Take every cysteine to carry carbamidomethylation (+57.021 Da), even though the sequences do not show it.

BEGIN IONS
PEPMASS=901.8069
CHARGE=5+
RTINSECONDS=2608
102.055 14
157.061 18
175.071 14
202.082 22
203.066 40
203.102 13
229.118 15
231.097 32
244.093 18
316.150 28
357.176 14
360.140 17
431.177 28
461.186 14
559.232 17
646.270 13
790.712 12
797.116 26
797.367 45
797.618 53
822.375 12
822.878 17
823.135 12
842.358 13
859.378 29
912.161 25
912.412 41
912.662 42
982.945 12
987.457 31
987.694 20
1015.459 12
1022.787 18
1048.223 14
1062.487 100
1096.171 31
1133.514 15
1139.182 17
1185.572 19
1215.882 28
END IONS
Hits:
  SDLDQSNVTEETPEGEEHHPVADTENKENEVEEVKEEGPK via the M+1 peak - 0.90
Modified residues: none
Molecular formula: C185H287N51O80
Theoretical neutral mass: 4502.9957 Da
Intensity explained: 57%
Bonds covered: 10 of 39
Protein: SERPINE1 mRNA-binding protein 1 (SERBP1, Q8NC51)
Observed mass: 4503.998 Da (M+1 peak)
Annotation:
ion	m/z
imm(E)	102.055
a2	175.071
internal-SN	202.082
b2	203.066
internal-TE-CO	203.102
internal-DL	229.118
internal-TE	231.097
internal-DQ	244.093
b3	316.150
internal-LDQ	357.176
internal-TEE	360.140
b4	431.177
internal-TEET	461.186
b5	559.232
b6	646.270
y21+++	790.712
b8-NH3	842.358
b8	859.378
y28+++	1062.487
y29+++	1096.171
y30+++	1139.182
y21++	1185.572
y32+++	1215.882

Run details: The sample under study is from Homo sapiens. The sample: method: strong cation exchange fractionation; extract: strong cation exchange peptide fraction; fraction: SCX fraction 4. The fragmentation method was HCD.